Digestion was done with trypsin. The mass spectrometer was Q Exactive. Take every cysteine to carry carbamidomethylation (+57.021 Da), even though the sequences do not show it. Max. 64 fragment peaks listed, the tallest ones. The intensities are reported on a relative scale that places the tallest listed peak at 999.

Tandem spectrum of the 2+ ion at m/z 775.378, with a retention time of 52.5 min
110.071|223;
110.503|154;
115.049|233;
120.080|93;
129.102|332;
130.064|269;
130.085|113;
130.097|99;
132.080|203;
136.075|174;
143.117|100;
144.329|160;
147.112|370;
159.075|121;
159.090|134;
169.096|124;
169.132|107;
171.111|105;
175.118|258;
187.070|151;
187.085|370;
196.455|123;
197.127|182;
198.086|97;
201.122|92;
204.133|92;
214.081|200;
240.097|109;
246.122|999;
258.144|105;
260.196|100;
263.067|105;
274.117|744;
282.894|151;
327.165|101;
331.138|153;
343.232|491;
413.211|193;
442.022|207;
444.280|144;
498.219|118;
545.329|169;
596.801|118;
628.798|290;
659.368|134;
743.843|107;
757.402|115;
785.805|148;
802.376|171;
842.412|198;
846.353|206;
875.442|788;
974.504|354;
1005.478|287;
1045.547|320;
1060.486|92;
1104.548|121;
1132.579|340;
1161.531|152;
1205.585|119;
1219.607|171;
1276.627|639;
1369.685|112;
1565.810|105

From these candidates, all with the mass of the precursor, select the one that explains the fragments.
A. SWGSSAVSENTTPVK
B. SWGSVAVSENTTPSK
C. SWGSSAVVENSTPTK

A
Compare the matched b and y ions: 13 for A, 6 for B and 9 for C.

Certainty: 99%
Peak assignments: 129.102 [y(1)-H2O], 130.085 [y(1)-NH3], 143.117 [internal AV-CO], 147.112 [y(1)], 159.075 [internal SA], 159.090 [immonium W], 169.132 [internal PV-CO], 171.111 [internal AV], 197.127 [internal PV], 246.122 [a(2)], 258.144 [internal SAV], 274.117 [b(2)], 331.138 [b(3)], 343.232 [y(3)], 444.280 [y(4)], 545.329 [y(5)], 659.368 [y(6)], 875.442 [y(8)], 974.504 [y(9)], 1045.547 [y(10)], 1132.579 [y(11)], 1219.607 [y(12)], 1276.627 [y(13)]